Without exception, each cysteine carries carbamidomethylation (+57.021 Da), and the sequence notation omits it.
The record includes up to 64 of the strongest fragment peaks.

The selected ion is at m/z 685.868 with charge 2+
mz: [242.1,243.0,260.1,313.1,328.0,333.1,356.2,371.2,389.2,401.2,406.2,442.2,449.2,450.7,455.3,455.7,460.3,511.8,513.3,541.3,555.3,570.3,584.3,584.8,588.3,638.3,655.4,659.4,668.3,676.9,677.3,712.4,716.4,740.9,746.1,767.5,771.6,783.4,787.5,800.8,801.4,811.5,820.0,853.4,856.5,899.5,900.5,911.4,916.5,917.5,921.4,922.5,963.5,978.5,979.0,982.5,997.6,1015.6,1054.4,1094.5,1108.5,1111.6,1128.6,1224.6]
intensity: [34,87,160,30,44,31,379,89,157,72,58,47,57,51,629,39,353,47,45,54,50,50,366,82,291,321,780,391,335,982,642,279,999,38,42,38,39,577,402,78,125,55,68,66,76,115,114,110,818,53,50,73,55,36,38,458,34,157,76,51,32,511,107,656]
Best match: (+43.01)-AQLVEAGAQAEIK, probability 0.90
Elemental formula: C58H99N17O21; From protein: Large ribosomal subunit protein bL12 (rplL, A0A1E7YXN8); Residues: 117-129; Order taken from the database: A1-Q2
Identified fragments: 716.4 y7 | 676.9 precursor-H2O^2 | 916.5 y9 | 655.4 b6 | 1224.6 b12 | 455.3 b4 | 783.4 b8 | 1111.6 b11 | 982.5 b10 | 787.5 y8 | 659.4 y6 | 356.2 b3 | 584.3 b5 | 460.3 y4 | 638.3 b6-NH3 | 588.3 y5 | 712.4 b7 | 260.1 y2 | 1015.6 y10 | 389.2 y3 | 899.5 y9-NH3 | 911.4 b9 | 1128.6 y11 | 371.2 y3-H2O | 243.0 b2 | 917.5 y9 isotope | 1094.5 b11-NH3 | 570.3 y5-H2O | 442.2 y4-H2O | 997.6 y10-H2O

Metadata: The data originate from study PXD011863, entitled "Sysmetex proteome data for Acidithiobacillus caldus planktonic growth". The sample derives from Acidithiobacillus caldus. Sample conditions: material: planktonic cells. Enzyme: trypsin. These spectra were measured on LTQ Orbitrap Elite. Fragment tolerance: 0.5 m/z.